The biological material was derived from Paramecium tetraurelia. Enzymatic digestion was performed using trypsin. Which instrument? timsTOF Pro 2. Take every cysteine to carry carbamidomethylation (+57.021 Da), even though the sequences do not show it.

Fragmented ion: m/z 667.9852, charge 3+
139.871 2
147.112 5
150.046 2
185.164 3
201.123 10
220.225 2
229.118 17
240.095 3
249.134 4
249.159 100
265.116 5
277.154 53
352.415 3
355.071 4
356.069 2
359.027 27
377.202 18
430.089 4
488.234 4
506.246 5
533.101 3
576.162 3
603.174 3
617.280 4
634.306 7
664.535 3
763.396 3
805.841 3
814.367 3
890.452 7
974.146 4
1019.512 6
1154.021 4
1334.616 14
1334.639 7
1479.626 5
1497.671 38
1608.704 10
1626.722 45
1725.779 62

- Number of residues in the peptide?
  16 residues.

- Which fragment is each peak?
  147.112 y1 +K
377.202 y3 +TE
506.246 y4 +E
634.306 y5 +Q
890.452 y7 +QK
1019.512 y8 +E
1334.616 y11 +SNN
1497.671 y12 +Y
1626.722 y13 +E
1725.779 y14 +V
277.154 b2 +YL
488.234 y4-H2O
617.280 y5-NH3
1608.704 b13-NH3
249.159 a2
201.123 int(VE-CO)
229.118 int(VE)

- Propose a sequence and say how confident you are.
  1. YLVEYSNNEQKQETEK (confidence 99%)

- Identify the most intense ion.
  The peak at m/z 249.159 is assigned to a2, which represents the first 2 residues (YL), charge 1+, minus CO.

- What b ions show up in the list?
  b2.